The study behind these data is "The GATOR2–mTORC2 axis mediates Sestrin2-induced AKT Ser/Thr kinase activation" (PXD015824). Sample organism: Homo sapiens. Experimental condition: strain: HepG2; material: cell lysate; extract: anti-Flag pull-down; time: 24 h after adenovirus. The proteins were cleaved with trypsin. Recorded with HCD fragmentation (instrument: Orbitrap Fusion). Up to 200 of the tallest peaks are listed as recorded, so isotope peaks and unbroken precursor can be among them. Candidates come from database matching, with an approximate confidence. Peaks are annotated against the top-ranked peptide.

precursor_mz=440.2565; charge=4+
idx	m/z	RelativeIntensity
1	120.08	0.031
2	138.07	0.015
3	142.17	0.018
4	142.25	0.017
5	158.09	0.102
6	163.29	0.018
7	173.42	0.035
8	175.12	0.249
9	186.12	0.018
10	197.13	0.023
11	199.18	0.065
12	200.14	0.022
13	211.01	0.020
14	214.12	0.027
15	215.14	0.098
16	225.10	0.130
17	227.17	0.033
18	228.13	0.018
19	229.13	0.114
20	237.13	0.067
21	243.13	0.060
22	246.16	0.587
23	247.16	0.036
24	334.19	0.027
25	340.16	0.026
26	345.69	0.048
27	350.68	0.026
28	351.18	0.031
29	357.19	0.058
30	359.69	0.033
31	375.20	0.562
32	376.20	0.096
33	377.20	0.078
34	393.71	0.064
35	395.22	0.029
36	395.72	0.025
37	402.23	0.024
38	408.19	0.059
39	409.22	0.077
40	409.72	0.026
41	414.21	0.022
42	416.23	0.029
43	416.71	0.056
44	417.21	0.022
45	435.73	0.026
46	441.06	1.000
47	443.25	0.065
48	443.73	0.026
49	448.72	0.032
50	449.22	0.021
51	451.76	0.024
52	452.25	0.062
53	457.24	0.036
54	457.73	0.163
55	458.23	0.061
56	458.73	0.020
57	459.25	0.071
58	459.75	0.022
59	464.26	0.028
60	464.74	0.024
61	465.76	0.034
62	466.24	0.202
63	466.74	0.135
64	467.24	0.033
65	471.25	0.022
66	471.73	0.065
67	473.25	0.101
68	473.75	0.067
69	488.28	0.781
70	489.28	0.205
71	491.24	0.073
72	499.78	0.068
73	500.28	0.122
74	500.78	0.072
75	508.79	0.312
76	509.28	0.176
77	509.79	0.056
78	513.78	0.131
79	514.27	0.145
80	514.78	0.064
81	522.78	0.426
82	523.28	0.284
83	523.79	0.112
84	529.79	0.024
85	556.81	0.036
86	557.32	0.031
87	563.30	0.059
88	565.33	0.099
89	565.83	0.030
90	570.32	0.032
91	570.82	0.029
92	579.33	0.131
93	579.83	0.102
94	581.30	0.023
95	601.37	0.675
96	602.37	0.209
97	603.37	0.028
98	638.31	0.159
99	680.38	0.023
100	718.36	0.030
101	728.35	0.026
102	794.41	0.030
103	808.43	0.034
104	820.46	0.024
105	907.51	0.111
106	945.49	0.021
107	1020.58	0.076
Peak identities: 158.09: y1-NH3, 175.12: y1, 186.12: int. VN-CO, 199.18: int. LL-CO, 214.12: int. VN, 215.14: int. LE-CO, 225.10: b2, 227.17: int. LL, 229.13: y2-NH3, 237.13: int. VH, 243.13: int. LE, 246.16: y2, 247.16: y2 iso1, 350.68: b6-H2O 2+, 351.18: int. HVN, 357.19: y3-H2O, 359.69: b6 2+, 375.20: y3, 376.20: y3 iso1, 409.22: b7 2+, 409.72: b7 2+ iso1, 457.24: b8-H2O 2+, 457.73: b8-NH3 2+, 458.23: b8-NH3 2+ iso1, 458.73: b8-NH3 2+ iso2, 466.24: b8 2+, 466.74: b8 2+ iso1, 467.24: b8 2+ iso2, 471.25: y4-NH3, 488.28: y4, 489.28: y4 iso1, 513.78: b9-H2O 2+, 514.27: b9-NH3 2+, 514.78: b9-NH3 2+ iso1, 522.78: b9 2+, 523.28: b9 2+ iso1, 523.79: b9 2+ iso2, 563.30: b5-H2O, 570.32: b10-H2O 2+, 570.82: b10-NH3 2+, 579.33: b10 2+, 579.83: b10 2+ iso1, 581.30: b5, 601.37: y5, 602.37: y5 iso1, 603.37: y5 iso2, 718.36: b6
Call: HSEKVHVNLLLLEAR (confidence 90%); or HSEKVHVNLLLIEAR (confidence 10%)
Mass alone cannot separate the I and L versions.
Mass error: +1.2 ppm
Intensity explained: 62%
Bond coverage: 11 of 14
Precursor neutral mass: 1756.997 Da